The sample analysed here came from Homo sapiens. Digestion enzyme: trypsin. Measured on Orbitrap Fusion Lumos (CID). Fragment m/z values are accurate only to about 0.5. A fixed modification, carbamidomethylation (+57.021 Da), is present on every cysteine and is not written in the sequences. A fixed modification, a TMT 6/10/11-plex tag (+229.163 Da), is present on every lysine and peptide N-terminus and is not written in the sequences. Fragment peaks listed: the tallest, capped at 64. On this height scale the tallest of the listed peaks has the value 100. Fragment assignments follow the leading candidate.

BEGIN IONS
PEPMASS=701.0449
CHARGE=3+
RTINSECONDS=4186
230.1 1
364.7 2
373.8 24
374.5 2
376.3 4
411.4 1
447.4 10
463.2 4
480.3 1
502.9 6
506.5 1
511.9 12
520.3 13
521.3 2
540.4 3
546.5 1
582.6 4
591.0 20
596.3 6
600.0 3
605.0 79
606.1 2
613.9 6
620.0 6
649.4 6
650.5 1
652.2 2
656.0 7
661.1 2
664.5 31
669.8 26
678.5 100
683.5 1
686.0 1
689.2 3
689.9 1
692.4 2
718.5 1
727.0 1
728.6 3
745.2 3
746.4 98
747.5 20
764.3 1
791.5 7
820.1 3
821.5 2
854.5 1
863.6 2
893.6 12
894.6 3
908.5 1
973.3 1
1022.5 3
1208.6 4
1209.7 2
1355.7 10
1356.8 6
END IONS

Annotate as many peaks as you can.
678.5 is b9^2+, 746.4 is y5, 605.0 is b8^2+, 669.8 is b9-18^2+ or b9-17^2+, 373.8 is y5^2+, 747.5 is y5 isotope, 520.3 is y3, 893.6 is y6, 511.9 is b7^2+, 447.4 is y6^2+, 1355.7 is b9, 791.5 is b11^2+, 649.4 is y4, 1356.8 is b9 isotope, 502.9 is b7-18^2+, 1208.6 is b8, 463.2 is y2, 376.3 is y1, 820.1 is b12^2+, 894.6 is y6 isotope, 540.4 is y7^2+, 1022.5 is b7, 1209.7 is b8 isotope, 521.3 is y3 isotope, 821.5 is b5, 480.3 is b2, 908.5 is b6, 650.5 is y4 isotope

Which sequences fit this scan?
LHNLNSNWFPEGSK (0.99)